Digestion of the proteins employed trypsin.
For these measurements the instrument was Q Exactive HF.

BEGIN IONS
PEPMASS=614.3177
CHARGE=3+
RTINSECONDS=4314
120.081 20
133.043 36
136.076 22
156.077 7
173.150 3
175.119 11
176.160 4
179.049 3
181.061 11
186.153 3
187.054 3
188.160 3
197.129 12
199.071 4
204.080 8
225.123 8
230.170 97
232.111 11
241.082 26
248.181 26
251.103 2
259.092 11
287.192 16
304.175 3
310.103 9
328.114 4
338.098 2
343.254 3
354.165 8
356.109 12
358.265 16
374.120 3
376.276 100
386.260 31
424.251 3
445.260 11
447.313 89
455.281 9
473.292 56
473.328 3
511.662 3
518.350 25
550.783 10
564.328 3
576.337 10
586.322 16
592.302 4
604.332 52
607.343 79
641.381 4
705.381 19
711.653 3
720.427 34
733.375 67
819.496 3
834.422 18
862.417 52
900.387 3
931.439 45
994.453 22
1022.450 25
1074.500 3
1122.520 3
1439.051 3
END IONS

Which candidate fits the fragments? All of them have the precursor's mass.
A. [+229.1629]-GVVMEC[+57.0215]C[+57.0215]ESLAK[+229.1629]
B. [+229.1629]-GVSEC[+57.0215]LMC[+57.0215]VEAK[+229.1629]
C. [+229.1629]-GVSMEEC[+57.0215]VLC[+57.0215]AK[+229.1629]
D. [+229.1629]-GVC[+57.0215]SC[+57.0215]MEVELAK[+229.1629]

It's C: [+229.1629]-GVSMEEC[+57.0215]VLC[+57.0215]AK[+229.1629]. b and y ions matched in the spectrum: 4 for A, 5 for B, 13 for C and 4 for D.

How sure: very strong, 99%
What each peak is:
| m/z | ion |
|---|---|
| 376.28 | y(1) |
| 447.31 | y(2) |
| 607.34 | y(3) |
| 304.18 | y(3)++ |
| 720.43 | y(4) |
| 819.50 | y(5) |
| 287.19 | b(1) |
| 386.26 | b(2) |
| 473.29 | b(3) |
| 604.33 | b(4) |
| 733.38 | b(5) |
| 862.42 | b(6) |
| 1022.45 | b(7) |
| 455.28 | b(3)-H2O |
| 586.32 | b(4)-H2O |
| 358.27 | a(2) |
| 576.34 | a(4) |
| 705.38 | a(5) |
| 834.42 | a(6) |
| 994.45 | a(7) |
| 241.08 | int EE-H2O |
| 259.09 | int EE |
| 133.04 | imm C(cam) |
| 230.17 | tag ion |